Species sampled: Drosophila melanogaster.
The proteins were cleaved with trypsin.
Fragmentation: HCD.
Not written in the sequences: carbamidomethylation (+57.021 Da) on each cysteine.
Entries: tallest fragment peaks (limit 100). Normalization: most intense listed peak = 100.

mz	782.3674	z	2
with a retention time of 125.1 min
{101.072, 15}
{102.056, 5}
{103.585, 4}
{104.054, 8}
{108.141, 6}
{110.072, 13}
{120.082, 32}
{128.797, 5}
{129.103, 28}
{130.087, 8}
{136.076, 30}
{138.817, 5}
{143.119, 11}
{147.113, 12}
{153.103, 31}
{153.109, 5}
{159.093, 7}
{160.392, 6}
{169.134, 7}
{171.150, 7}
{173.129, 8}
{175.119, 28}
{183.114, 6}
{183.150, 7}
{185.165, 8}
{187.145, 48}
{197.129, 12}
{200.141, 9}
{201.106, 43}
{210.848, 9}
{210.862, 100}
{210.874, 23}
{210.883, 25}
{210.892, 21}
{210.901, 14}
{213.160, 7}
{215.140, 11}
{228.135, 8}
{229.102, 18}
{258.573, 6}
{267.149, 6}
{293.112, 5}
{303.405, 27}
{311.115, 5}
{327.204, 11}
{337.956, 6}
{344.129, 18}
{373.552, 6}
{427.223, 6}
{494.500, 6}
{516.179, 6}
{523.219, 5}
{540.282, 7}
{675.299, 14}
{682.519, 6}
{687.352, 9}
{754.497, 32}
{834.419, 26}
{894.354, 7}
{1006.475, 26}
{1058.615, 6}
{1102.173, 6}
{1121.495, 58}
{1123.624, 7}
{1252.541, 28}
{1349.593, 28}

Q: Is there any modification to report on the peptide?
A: The answer is no.

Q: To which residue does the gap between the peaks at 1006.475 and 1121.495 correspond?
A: The residue mass of aspartate (D) is 115.027, which matches the gap of 115.020.

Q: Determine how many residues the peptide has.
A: The peptide is 13 residues long.

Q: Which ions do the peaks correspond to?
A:
104.05: imm(M)
120.08: imm(F)
136.08: imm(Y)
175.12: y1
187.15: a2
197.13: b2-H2O
215.14: b2
344.13: int PMD
516.18: int PMDGD
540.28: y4
675.30: y11 2+
687.35: y5
834.42: y6
1006.48: y8
1121.50: y9
1252.54: y10
1349.59: y11

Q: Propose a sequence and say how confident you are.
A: TIPMDGDFFTYTR - 0.99